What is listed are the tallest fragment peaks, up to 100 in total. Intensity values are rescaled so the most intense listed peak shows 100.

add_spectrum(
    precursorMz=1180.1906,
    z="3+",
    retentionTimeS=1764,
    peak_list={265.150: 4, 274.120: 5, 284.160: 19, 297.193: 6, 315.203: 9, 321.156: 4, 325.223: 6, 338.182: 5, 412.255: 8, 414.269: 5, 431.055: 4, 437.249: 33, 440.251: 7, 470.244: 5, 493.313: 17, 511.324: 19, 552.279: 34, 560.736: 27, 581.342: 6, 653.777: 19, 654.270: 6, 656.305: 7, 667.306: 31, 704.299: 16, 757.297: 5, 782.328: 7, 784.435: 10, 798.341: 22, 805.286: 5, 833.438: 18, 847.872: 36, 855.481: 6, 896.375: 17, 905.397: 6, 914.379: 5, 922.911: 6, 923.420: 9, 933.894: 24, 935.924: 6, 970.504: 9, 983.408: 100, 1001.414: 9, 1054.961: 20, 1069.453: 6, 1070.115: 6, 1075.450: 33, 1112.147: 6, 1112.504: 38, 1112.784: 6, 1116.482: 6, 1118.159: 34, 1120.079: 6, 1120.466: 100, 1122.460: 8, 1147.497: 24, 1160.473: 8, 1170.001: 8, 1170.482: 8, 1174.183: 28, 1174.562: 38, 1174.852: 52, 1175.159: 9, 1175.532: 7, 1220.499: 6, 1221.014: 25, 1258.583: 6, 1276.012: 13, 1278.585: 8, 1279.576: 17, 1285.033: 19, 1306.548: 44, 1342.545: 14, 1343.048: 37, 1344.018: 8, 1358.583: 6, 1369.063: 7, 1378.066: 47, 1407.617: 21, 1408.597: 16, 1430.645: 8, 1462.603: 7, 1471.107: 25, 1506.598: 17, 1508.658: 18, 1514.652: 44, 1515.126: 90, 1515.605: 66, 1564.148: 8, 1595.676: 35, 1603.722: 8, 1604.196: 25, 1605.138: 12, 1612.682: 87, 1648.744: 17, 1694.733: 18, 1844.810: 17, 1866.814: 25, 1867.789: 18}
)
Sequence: VSKPVSWADETDDLEGDVSTTWHSNDDDVYR [confident, 99%]
Modified residues: none
Mass error: +1.6 ppm
Taxon: Homo sapiens
Annotation: 274.120 internal-SW | 284.160 internal-PVS | 297.193 b3-H2O+ | 315.203 b3+ | 321.156 y2-NH3+ | 325.223 internal-KPV | 338.182 y2+ | 412.255 b4+ | 437.249 y3+ | 493.313 b5-H2O+ | 511.324 b5+ | 552.279 y4+ | 560.736 y9++ | 653.777 y10++ | 656.305 internal-PVSWAD | 667.306 y5+ | 704.299 y11++ | 782.328 y6+ | 784.435 b7+ | 798.341 y13++ | 847.872 y14++ | 855.481 b8+ | 896.375 y7+ | 905.397 y15++ | 922.911 b17++ | 923.420 b17++ isotope | 933.894 y16++ | 970.504 b9+ | 983.408 y8+ | 1054.961 y18++ | 1075.450 y28+++ | 1118.159 y29+++ | 1120.466 y9+ | 1170.001 y20++ | 1174.183 precursor-H2O+++ | 1220.499 y21++ | 1276.012 y22-H2O++ | 1278.585 b23++ | 1285.033 y22++ | 1306.548 y10+ | 1342.545 y23++ | 1343.048 y23++ isotope | 1369.063 y24-H2O++ | 1378.066 y24++ | 1430.645 b13+ | 1462.603 y25-NH3++ | 1471.107 y25++ | 1508.658 y12+ | 1564.148 y27++ | 1595.676 y13+ | 1612.682 y28++ | 1694.733 y14+ | 1844.810 b17+

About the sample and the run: The sample comes from Homo sapiens. Sample details: run type: fraction series; strain: Hep3B; material: cells; health: hepatocellular carcinoma; method: Q Exactive, data-dependent LC-MS/MS; fraction: fraction 22. How were the ions fragmented? By HCD.